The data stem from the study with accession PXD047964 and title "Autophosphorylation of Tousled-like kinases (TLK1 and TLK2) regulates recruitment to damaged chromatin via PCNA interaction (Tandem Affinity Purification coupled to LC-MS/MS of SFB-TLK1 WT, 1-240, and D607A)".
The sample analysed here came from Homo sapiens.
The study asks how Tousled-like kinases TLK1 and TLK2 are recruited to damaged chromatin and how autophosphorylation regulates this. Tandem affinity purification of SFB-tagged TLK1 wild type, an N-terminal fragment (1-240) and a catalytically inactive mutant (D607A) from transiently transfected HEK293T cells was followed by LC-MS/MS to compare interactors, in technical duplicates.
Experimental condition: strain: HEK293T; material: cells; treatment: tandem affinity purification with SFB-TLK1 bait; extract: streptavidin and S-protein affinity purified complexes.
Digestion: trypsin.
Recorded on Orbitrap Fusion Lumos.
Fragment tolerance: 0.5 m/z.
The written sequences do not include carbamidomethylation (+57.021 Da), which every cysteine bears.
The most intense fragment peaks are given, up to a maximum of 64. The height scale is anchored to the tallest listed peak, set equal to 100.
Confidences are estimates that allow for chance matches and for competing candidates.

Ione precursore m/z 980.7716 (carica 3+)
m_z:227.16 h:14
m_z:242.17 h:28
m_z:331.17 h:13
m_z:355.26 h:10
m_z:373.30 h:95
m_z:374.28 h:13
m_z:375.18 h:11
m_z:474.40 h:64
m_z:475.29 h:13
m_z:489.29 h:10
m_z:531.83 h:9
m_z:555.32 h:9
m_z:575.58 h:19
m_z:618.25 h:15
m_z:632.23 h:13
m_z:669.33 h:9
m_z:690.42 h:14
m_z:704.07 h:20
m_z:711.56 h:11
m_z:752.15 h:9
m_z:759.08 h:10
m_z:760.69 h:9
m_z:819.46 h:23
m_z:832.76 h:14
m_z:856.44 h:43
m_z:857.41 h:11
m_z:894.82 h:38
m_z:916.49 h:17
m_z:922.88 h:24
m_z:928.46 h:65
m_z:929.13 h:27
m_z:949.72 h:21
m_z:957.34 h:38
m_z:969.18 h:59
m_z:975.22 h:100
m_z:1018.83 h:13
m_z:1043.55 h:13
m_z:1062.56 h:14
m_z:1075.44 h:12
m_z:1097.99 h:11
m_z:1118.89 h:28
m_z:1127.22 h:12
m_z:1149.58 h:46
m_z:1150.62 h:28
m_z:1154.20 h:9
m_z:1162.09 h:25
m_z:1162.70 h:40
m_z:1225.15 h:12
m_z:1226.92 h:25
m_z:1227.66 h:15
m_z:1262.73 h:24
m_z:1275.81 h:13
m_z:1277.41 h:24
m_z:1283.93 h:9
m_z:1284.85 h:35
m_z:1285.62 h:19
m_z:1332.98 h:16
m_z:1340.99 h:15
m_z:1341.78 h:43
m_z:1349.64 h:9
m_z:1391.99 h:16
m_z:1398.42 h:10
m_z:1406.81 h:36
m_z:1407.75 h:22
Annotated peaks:
373.30 y3
474.40 y4
690.42 y6
819.46 y7
1062.56 y9
531.83 y9++
1149.58 y10
575.58 y10++
1262.73 y11
1349.64 y12
1406.81 y13
704.07 y13++
760.69 y14++
832.76 y16++
949.72 y18++
1075.44 y20++
1118.89 y21++
1162.09 y22++
1226.92 y23++
856.44 y24+++
894.82 y25+++
1391.99 y26++
928.46 y26+++
957.34 y27+++
489.29 b5
618.25 b6
1043.55 b10
711.56 b14++
1284.85 b25++
355.26 y3-H2O
242.17 b3-H2O
759.08 b15-H2O++
1225.15 b24-H2O++
1275.81 b25-H2O++ or y24-NH3++
975.22 prec-H2O+++
475.29 y4 M+1
1150.62 y10 M+1
1407.75 y13 M+1
Potential peptides:
* ASTNN(deam)ESSNHSFGSLGSLSDKESETPEK (50%)
* ASTN(deam)NESSNHSFGSLGSLSDKESETPEK (40%)
* ASTNNESSN(deam)HSFGSLGSLSDKESETPEK (5%)
The site of the modification is ambiguous.
Source protein: Serine/threonine-protein kinase tousled-like 1 (TLK1, Q9UKI8)
Protein positions: 87-114
Taxon: Homo sapiens
Measured neutral mass: 2939.293 Da